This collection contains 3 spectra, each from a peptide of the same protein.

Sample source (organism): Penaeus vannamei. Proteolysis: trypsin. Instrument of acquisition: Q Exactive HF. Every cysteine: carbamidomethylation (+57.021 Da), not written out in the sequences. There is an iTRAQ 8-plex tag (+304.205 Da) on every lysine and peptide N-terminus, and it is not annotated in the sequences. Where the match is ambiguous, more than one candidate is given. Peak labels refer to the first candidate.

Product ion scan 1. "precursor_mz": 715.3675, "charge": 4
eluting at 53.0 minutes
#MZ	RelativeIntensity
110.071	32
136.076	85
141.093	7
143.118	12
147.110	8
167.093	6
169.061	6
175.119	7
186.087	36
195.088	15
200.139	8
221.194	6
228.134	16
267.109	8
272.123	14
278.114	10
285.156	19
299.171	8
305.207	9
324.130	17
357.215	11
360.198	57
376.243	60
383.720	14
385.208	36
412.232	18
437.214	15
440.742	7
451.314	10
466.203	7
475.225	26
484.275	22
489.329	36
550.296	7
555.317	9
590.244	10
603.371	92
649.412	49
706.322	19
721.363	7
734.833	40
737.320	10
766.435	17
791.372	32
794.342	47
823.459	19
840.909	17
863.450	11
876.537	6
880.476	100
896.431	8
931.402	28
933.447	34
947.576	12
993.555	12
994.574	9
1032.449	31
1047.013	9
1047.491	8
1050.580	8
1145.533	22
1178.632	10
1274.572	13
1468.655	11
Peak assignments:
mz,ion
175.119,y1 +R
360.198,y3 +QG
475.225,y4 +D
590.244,y5 +D
737.320,y6 +F
794.342,y7 +G
931.402,y8 +H
466.203,y8++
1032.449,y9 +T
1145.533,y10 +I
1274.572,y11 +E
706.322,y12++ +H
1468.655,y13 +G
734.833,y13++
791.372,y14++ +I
840.909,y15++ +V
933.447,y17++ +GQ
1047.013,y20++ +GGI
376.243,b1 +A
489.329,b2 +L
603.371,b3 +N
766.435,b4 +Y
823.459,b5 +G
880.476,b6 +G
993.555,b7 +I
1050.580,b8 +G
1178.632,b9 +Q
896.431,y16-NH3++
863.450,b6-NH3
167.093,internal GH-CO
186.087,internal GQ
195.088,internal GH
200.139,internal LN-CO
228.134,internal LN
267.109,internal HE
278.114,internal NY
285.156,internal GQV
299.171,internal IGQ
324.130,internal GHE
437.214,internal IGHE
110.071,H immonium
136.076,Y immonium
Best candidate: ALNYGGIGQVIGHEITHGFDDQGR (99%)

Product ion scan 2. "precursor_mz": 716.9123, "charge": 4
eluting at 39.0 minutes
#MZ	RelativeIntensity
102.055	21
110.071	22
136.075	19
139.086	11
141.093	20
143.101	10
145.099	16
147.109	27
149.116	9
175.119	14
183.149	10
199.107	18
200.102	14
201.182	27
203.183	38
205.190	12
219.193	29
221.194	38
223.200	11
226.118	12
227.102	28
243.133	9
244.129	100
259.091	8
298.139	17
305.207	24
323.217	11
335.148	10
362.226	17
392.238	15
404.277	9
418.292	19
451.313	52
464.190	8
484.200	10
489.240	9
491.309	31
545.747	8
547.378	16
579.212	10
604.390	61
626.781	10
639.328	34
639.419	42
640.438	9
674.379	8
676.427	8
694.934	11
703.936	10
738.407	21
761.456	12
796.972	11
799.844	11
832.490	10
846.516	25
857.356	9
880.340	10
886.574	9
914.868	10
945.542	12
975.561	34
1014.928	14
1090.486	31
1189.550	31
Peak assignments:
mz,ion
451.313,y1 +K
547.378,y4++ +PLK
639.419,y6++ +PS
703.936,y7++ +E
761.456,y8++ +D
796.972,y9++ +A
832.490,y10++ +A
945.542,y12++ +PE
392.238,b1 +S
491.309,b2 +V
604.390,b3 +I
846.516,b5 +LE
975.561,b6 +E
694.934,y7-H2O++
298.139,internal PEA
484.200,internal PEAAD
102.055,E immonium
Best candidate: SVILEEPEAADEPSPLKK (99%)

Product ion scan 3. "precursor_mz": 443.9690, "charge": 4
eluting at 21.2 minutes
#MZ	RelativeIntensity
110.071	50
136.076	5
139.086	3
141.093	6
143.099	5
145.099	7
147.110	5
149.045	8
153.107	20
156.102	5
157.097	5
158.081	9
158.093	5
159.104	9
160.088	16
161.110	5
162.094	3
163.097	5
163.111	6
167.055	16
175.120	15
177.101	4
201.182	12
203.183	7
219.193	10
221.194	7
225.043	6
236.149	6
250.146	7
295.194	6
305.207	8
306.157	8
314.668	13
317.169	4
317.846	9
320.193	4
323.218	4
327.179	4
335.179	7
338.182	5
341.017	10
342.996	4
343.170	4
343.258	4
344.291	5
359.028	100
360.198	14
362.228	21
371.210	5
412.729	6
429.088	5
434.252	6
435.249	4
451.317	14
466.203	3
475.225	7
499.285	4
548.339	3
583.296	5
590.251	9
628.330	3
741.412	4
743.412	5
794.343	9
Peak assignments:
mz,ion
175.120,y1 +R
360.198,y3 +QG
475.225,y4 +D
590.251,y5 +D
794.343,y7 +GF
466.203,y8++ +H
362.228,b1 +G
499.285,b2 +H
250.146,b2++
628.330,b3 +E
314.668,b3++
741.412,b4 +I
371.210,b4++
327.179,b6+++ +TH
158.093,y1-NH3
343.170,y3-NH3
412.729,b5-H2O++
583.296,b8-H2O++
110.071,H immonium
Best candidate: GHEITHGFDDQGR (99%)

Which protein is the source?
Endothelin-converting enzyme 1 (C7M84_021305, A0A3R7LPK0).

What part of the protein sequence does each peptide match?
SVILEEPEAADEPSPLKK (177-194), ALNYGGIGQVIGHEITHGFDDQGR (623-646), GHEITHGFDDQGR (634-646).

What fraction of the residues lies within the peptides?
42 of 806 residues, which is 5%.